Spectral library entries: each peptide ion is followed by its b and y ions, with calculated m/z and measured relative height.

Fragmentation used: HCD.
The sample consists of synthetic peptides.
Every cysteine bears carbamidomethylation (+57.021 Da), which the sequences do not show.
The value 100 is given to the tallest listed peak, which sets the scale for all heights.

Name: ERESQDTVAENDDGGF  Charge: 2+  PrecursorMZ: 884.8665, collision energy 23
166.086 9 y1
223.108 6 y2
280.129 7 y3
286.151 4 b2
395.156 10 y4
415.194 3 b3
473.217 1 b8++
502.226 3 b4
508.736 1 b9++
510.183 11 y5
573.257 1 b10++
624.226 35 y6
630.279 13 b11++
630.284 13 b5
687.792 4 b12++
745.305 25 b13++
745.311 25 b6
753.269 29 y7
773.816 9 b14++
802.327 17 b15++
824.306 65 y8
846.359 18 b7
923.374 12 y9
945.427 100 b8
1016.464 46 b9
1024.422 4 y10
1139.449 4 y11
1145.507 38 b10
1259.550 11 b11
1267.507 1 y12
1354.539 1 y13
1374.577 7 b12
1483.582 1 y14
1489.604 5 b13
1546.625 2 b14
1603.647 1 b15

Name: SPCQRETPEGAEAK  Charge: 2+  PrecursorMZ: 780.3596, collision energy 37
147.113 63 y1
218.150 100 y2
347.193 17 y3
430.190 9 b7++
475.251 28 y5
543.238 15 b9++
571.748 24 b10++
607.267 13 b11++
701.346 36 y7
736.844 15 y13++
758.325 15 b6
859.373 56 b7
1085.468 31 b9
1142.490 22 b10
1213.527 40 b11
1342.569 61 b12
1375.627 11 y12
1413.606 21 b13

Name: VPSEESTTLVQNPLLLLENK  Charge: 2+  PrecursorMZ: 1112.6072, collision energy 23
197.128 3 b2
261.156 23 y2
390.198 43 y3
413.203 10 b4
503.282 65 y4
542.246 22 b5
616.366 50 y5
629.278 12 b6
729.451 22 y6
730.325 15 b7
831.373 16 b8
939.587 53 y8
944.457 72 b9
971.031 3 y17++
1014.547 8 y18++
1043.526 79 b10
1053.630 63 y9
1063.073 31 y19++
1171.584 43 b11
1181.689 100 y10
1280.757 85 y11
1285.627 25 b12
1393.841 27 y12
1494.889 21 y13
1595.937 3 y14
1608.848 16 b15
1682.969 4 y15
1721.932 11 b16
1835.016 4 b17

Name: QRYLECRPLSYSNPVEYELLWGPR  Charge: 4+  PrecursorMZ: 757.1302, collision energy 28
175.119 2 y1
272.172 7 y2
329.193 39 y3
515.273 34 y4
517.277 2 y8++
556.603 2 b13+++
588.954 3 b14+++
608.816 2 b9++
621.977 3 b15+++
628.357 18 y5
652.332 4 b10++
664.991 6 b16+++
679.859 6 y11++
690.357 2 b5
719.346 4 b17+++
733.864 6 b11++
741.441 17 y6
762.360 4 b18+++
777.380 7 b12++
834.402 100 b13++
870.483 11 y7
899.776 3 b21+++
932.462 15 b15++
996.983 30 b16++
1033.547 15 y8
1078.515 3 b17++
1143.036 15 b18++
1162.589 30 y9
1199.578 9 b19++
1256.120 5 b20++

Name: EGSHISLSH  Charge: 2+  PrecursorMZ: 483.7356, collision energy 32
156.077 100 y1
187.071 2 b2
243.109 36 y2
347.188 24 y6++
356.193 5 y3
390.704 8 y7++
411.162 19 b4
419.214 12 y8++
443.225 33 y4
524.246 12 b5
556.309 24 y5
611.278 7 b6
693.368 4 y6
724.362 3 b7
780.400 1 y7
811.394 7 b8

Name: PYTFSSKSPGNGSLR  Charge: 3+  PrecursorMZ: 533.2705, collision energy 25
175.119 2 y1
261.123 31 b2
350.690 25 y7++
362.171 13 b3
394.206 11 y8++
406.203 1 b7++
432.257 2 y4
449.719 5 b8++
458.254 3 y9++
501.770 8 y10++
509.239 4 b4
545.286 20 y11++
546.299 8 y5
596.271 2 b5
603.321 5 y6
618.820 29 y12++
669.344 100 y13++
700.374 21 y7
750.876 31 y14++
787.406 11 y8
811.398 3 b7
898.430 5 b8

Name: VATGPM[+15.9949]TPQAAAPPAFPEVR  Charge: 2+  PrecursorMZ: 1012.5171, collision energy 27
175.119 5 y1
274.187 6 y2
500.283 32 y4
573.270 4 b6
647.351 11 y5
674.318 10 b7
675.862 2 y13++
718.388 2 y6
815.441 8 y7
848.430 16 y16++
876.941 7 y17++
899.429 4 b9
912.494 100 y8
927.464 9 y18++
970.466 4 b10
983.531 23 y9
1041.503 6 b11
1054.568 16 y10
1112.541 16 b12
1125.605 10 y11
1253.664 3 y12
1350.716 57 y13
1451.764 7 y14
1524.752 3 b16

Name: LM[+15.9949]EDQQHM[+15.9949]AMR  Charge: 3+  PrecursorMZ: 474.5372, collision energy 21
175.119 1 y1
261.127 9 b2
331.149 1 y5++
377.197 1 y3
390.169 1 b3
459.208 4 y7++
505.196 1 b4
516.721 8 y8++
524.232 2 y4
581.242 53 y9++
624.246 1 b10++
654.760 100 y10++
661.291 2 y5